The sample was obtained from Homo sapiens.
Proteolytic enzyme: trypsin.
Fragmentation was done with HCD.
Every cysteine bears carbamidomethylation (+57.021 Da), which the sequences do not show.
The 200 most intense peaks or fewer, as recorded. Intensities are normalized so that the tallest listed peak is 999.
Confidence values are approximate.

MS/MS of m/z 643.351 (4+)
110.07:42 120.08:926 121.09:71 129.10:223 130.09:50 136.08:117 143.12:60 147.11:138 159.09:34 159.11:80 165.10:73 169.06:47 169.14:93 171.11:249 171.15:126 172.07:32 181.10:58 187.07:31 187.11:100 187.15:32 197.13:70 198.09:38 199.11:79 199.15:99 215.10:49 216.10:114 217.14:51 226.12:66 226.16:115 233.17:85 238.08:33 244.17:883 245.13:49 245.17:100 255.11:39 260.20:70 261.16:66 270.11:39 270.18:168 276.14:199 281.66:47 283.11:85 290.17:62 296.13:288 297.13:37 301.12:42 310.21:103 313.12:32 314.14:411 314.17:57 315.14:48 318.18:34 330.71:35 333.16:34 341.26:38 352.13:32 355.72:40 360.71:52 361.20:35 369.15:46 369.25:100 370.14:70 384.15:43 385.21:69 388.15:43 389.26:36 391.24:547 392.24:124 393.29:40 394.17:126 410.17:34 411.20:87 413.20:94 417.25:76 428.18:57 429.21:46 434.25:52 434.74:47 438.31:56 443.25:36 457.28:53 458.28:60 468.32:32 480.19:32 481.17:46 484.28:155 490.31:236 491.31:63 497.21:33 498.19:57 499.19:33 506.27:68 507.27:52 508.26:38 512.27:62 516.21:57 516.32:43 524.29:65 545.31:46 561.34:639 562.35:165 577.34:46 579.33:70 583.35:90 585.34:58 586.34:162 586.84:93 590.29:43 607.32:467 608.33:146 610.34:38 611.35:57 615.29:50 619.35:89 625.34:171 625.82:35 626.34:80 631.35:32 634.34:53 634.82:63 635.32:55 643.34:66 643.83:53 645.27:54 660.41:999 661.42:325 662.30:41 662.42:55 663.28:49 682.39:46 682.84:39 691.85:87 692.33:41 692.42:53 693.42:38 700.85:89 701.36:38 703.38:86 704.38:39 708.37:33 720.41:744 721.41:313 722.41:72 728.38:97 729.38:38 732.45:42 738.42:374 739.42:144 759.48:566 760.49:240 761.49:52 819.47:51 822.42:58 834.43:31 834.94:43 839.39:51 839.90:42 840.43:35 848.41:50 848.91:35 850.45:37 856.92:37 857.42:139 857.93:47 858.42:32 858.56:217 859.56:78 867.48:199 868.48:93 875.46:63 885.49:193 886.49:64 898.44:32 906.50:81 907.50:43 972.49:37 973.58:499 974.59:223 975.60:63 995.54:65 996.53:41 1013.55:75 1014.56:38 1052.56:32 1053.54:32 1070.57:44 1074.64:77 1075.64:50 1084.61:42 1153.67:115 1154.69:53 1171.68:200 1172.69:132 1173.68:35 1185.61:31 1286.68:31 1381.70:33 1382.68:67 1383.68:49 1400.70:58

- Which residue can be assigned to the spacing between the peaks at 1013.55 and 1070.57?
  It works out to 57.02, which fits glycine (G) (residue mass 57.02).

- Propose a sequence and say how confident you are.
  EGNKPVLFQGNTNPTDVVVAVFPK [almost certain]

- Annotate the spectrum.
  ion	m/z
imm(F)	120.08
imm(F) isotope	121.09
y1-18	129.10
y1-17	130.09
int(VA-28)	143.12
y1	147.11
b2-18	169.06
int(PV-28)	169.14
int(VA)	171.11
int(VV-28)	171.15
int(GN)	172.07
int(PT-18)	181.10
b2	187.07
int(DV-28)	187.11
int(PV)	197.13
int(NT-18)	198.09
int(PT)	199.11
int(VV)	199.15
int(DV)	215.10
int(NT)	216.10
int(FP-28)	217.14
y2-18	226.16
int(LF-28)	233.17
y2	244.17
int(FP)	245.13
y2 isotope	245.17
int(LF)	261.16
int(VVA)	270.18
int(FQ)	276.14
b3-18	283.11
int(PTD-18)	296.13
int(PTD-18) isotope	297.13
b3	301.12
int(PVL)	310.21
int(PTD)	314.14
int(DVV)	314.17
int(PTD) isotope	315.14
int(AVF)	318.18
y6^2	330.71
int(FQG)	333.16
b7-18^2	360.71
b7-17^2	361.20
int(VVVA)	369.25
y3	391.24
y3 isotope	392.24
b4-18	411.20
int(VAVF)	417.25
int(NPTD)	428.18
b8-18^2	434.25
int(KPVL)	438.31
b8^2	443.25
int(PVLF)	457.28
y4	490.31
y4 isotope	491.31
b5-18	508.26
int(PTDVV)	512.27
y5	561.34
y5 isotope	562.35
y11-18^2	577.34
y11^2	586.34
y11^2 isotope	586.84
b6-18	607.32
b6-18 isotope	608.33
int(PTDVVV)	611.35
b6	625.34
b6 isotope	626.34
b12-17^2	634.82
b12-17^2 isotope	635.32
y6	660.41
y6 isotope	661.42
y6 2nd isotope	662.42
b7-18	720.41
b7-18 isotope	721.41
b7-18 2nd isotope	722.41
b7	738.42
b7 isotope	739.42
y7	759.48
y7 isotope	760.49
y7 2nd isotope	761.49
y16-17^2	834.94
b16-17^2	848.41
b16-17^2 isotope	848.91
b16^2	856.92
y8	858.56
y8 isotope	859.56
b8-18	867.48
b8	885.49
b8 isotope	886.49
y9	973.58
y9 isotope	974.59
y9 2nd isotope	975.60
b9-18	995.54
b9-18 isotope	996.53
b9	1013.55
b9 isotope	1014.56
b10-18	1052.56
b10-17	1053.54
b10	1070.57
y11-18	1153.67
y11	1171.68
y11 isotope	1172.69
y11 2nd isotope	1173.68
b13-18	1381.70
b13-17	1382.68
b13-17 isotope	1383.68